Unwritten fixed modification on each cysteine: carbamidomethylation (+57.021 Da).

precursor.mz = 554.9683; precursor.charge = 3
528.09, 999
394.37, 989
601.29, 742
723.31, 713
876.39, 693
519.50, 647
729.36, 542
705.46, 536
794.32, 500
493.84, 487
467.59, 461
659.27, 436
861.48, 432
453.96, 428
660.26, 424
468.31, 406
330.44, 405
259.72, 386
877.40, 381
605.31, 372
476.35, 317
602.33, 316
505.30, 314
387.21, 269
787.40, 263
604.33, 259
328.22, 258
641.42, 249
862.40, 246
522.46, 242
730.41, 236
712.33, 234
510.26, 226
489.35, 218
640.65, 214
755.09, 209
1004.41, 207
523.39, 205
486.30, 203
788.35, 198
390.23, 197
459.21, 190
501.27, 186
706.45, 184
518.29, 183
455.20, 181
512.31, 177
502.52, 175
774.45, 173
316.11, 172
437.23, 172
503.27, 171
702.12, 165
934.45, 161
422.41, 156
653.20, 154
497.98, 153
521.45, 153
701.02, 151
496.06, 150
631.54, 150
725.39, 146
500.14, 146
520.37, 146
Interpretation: HAHSILQFQFAEVK(+8) (prob. 99%)
Modifications: a heavy SILAC label on K14
Calculated mass: 1661.8769 Da
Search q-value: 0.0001
Taxon: Homo sapiens
Measured neutral mass: 1661.883 Da
Order not fixed by the main ion series: H1-L6, A11-E12, V13-K14
Ions assigned: y_5+ 601.29 | y_6+ 729.36 | y_7+ 876.39 | y_8+ 1004.41 | b_7+ 787.40 | b_7++ 394.37 | b_8+ 934.45 | b_8++ 467.59 | b_10++ 605.31 | b_12++ 705.46 | y_4-NH3+ 437.23 | y_6-NH3+ 712.33 | b_6+ or y_11++ 659.27 | y_5+ isotope 602.33 | y_6+ isotope 730.41 | y_7+ isotope 877.40

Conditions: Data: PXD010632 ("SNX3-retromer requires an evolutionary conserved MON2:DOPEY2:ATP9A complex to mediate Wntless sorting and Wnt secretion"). The material is from Homo sapiens. The sample: strain: RPE-1; material: cell lysate; extract: GFP nanotrap immunoprecipitation; silac channels: GFP (light), GFP-SNX3 (medium), GFP-SNX12 (heavy). Digestion: trypsin. The spectra come from LTQ Orbitrap Velos, and fragmentation was by CID. Fragment masses are of low resolution, good to about 0.5 m/z.